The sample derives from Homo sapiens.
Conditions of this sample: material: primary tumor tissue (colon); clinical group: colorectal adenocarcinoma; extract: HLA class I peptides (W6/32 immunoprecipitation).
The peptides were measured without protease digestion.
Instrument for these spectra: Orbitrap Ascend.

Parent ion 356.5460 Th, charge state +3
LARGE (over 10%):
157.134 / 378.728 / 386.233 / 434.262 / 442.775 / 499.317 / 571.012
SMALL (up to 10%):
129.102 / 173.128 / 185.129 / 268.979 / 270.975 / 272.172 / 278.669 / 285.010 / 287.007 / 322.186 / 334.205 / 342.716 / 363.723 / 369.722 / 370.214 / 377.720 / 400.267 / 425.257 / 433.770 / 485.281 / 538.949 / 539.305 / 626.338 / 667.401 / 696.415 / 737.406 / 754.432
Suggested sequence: ISLSELIHR (90%)
PTMs: none
Chemical formula: C47H82N14O14
Precursor mass error: +2.5 ppm
Intensity explained: 12%
Bonds covered: 3 of 8
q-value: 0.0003
Protein: Cation channel sperm-associated auxiliary subunit beta (CATSPERB, Q9H7T0)
Precursor neutral mass: 1066.616 Da
Order taken from the database: I1-S2, E5-R9
Peak labels: 173.13: a2 | 334.21: y5++ | 377.72: y6++ | 425.26: y7-H2O++ | 434.26: y7++ | 667.40: y5 | 737.41: y6-NH3 | 754.43: y6